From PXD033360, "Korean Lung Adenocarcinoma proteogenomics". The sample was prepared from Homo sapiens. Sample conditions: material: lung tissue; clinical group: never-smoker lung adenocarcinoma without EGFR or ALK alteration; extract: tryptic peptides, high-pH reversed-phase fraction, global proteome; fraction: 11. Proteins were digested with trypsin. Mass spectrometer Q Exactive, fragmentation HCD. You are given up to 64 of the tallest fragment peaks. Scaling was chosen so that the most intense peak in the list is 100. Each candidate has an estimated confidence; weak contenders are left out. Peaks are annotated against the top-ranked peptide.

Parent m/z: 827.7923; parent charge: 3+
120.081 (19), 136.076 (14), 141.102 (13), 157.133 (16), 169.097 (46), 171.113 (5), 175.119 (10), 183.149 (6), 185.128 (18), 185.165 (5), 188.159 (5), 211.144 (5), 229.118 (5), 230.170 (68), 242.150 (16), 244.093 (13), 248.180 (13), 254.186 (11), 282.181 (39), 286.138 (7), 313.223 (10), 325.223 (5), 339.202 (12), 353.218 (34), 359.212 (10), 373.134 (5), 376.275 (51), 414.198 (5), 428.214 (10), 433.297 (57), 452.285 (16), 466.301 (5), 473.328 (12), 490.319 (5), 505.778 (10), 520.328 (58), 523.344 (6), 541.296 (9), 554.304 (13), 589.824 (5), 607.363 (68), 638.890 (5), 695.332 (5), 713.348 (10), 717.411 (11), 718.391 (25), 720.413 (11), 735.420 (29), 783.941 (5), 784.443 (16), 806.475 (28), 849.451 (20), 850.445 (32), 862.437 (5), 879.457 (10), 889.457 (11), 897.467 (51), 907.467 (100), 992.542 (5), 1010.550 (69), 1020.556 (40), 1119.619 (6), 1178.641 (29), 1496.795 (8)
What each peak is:
376.275 → y1+
433.297 → y2+
520.328 → y3+
607.363 → y4+
735.420 → y5+
850.445 → y6+
907.467 → y7+
1020.556 → y8+
1119.619 → y9+
185.128 → b2+
242.150 → b3+
713.348 → b7+
897.467 → b9+
1010.550 → b10+
1178.641 → b12+
717.411 → y5-H2O+
718.391 → y5-NH3+
359.212 → y5-H2O++
889.457 → y7-H2O+
784.443 → y14-NH3++
695.332 → b7-H2O+
879.457 → b9-H2O+
992.542 → b10-H2O+
157.133 → a2+
141.102 → internal PA-CO
169.097 → internal PA
171.113 → internal LG
183.149 → internal LP-CO
211.144 → internal LP
229.118 → internal VE
244.093 → internal QD
282.181 → internal ALP
286.138 → internal GVE
353.218 → internal ALPA
373.134 → internal EQD
414.198 → internal GVEQ
428.214 → internal QDLA
452.285 → internal PAIAV
230.170 → whole tag
Best match: ALGVEQDLALPAIAVIGDQSSGK[TMT6plex] - 0.90
Molecular formula: C106[13C]4H186N27[15N]O36
Matched intensity: 80%
Backbone bonds with an ion: 15 of 22
Observed mass: 2480.355 Da